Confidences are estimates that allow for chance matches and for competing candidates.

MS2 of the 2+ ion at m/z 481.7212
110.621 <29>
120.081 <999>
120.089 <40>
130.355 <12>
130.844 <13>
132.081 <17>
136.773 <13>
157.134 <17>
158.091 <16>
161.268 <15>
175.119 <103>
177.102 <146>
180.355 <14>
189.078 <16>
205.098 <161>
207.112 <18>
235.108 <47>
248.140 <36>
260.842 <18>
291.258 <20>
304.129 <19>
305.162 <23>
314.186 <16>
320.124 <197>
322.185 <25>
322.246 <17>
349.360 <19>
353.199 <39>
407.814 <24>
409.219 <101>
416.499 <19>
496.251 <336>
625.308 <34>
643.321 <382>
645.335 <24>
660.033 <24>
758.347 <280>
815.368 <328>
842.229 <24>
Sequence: FGDFSSFR [0.99]
Modified residues: none; Elemental formula: C45H59N11O13; Calculated monoisotopic mass: 961.4294 Da; Intensity explained: 87%
Peak identities:
110.621 <29> "?"
120.081 <999> "Imm-F"
120.089 <40> "?"
130.355 <12> "?"
130.844 <13> "?"
132.081 <17> "?"
136.773 <13> "?"
157.134 <17> "?"
158.091 <16> "y1-NH3"
161.268 <15> "?"
175.119 <103> "y1"
177.102 <146> "a2"
180.355 <14> "?"
189.078 <16> "?"
205.098 <161> "b2"
207.112 <18> "internal FS-CO"
235.108 <47> "internal FS"
248.140 <36> "?"
260.842 <18> "?"
291.258 <20> "?"
304.129 <19> "?"
305.162 <23> "y2-NH3"
314.186 <16> "?"
320.124 <197> "b3"
322.185 <25> "y2"
322.246 <17> "?"
349.360 <19> "?"
353.199 <39> "?"
407.814 <24> "?"
409.219 <101> "y3"
416.499 <19> "?"
496.251 <336> "y4"
625.308 <34> "y5-H2O"
643.321 <382> "y5"
645.335 <24> "?"
660.033 <24> "?"
758.347 <280> "y6"
815.368 <328> "y7"
842.229 <24> "?"

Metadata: Sample source (organism): Homo sapiens. The data were collected using HCD fragmentation.